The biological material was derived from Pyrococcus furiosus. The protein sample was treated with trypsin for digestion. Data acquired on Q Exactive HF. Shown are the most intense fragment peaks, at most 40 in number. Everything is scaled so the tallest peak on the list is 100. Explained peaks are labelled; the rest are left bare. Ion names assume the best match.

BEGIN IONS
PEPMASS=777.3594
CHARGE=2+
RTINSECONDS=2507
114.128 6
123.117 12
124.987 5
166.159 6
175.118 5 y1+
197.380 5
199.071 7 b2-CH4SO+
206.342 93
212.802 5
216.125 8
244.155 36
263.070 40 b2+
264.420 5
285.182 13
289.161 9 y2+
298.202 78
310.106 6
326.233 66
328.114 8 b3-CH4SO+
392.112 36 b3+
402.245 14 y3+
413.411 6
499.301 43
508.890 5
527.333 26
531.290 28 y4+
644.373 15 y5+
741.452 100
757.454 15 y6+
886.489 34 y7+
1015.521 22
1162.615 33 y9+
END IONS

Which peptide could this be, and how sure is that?
M(+15.99)DEFEEIIEINR
Probability: 0.99

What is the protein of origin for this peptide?
Transcriptional regulatory protein, asnC family (PF0739, Q8U2U0), residues 140 to 151; it is shared, with other genes numbering 1.